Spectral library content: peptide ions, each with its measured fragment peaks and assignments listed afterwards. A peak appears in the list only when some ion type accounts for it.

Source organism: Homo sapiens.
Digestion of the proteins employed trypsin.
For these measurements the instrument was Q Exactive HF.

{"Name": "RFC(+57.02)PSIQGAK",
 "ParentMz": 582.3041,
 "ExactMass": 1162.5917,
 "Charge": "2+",
 "mzs": [147.1127,218.1496,275.1709,386.2028,648.2939,733.3774,761.3701,889.4293,946.4457,989.4982,990.4823,1017.4830],
 "intensities": [100,20,59,18,60,71,51,40,41,57,19,38],
 "ann": ["y1","y2","y3","y4-NH3","b5","a6","b6","b7","b8","y9-H2O","y9-NH3","b9"]}
Chance of being right: 99%

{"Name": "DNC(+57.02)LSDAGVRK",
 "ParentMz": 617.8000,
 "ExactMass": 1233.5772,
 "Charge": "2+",
 "mzs": [147.1128,230.0767,303.2095,390.1071,530.3440,645.3638,732.3981,827.4801,845.4855,1005.5148],
 "intensities": [42,28,11,47,48,23,100,12,46,31],
 "ann": ["y1","b2","y2","b3","y5","y6","y7","y8-H2O","y8","y9"]}
Chance of being right: 90%

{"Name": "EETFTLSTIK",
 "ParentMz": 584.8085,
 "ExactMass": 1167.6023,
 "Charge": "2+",
 "mzs": [147.1122,173.1279,187.1434,201.1225,215.1381,221.1281,231.0958,241.0797,249.1223,259.0913,260.1955,332.1577,342.1289,350.1671,361.2433,448.2758,561.3589,644.3924,662.4062,809.4750,910.5180],
 "intensities": [30,5,11,6,9,56,40,23,23,22,17,17,22,7,22,57,39,5,100,40,26],
 "ann": ["y1","internal LS-CO","internal TL-CO","internal LS","internal TL","internal TF-CO","a2","b2-H2O","internal TF","b2","y2","internal TFT-H2O","b3-H2O","internal TFT","y3","y4","y5","y6-H2O","y6","y7","y8"]}
Chance of being right: 99%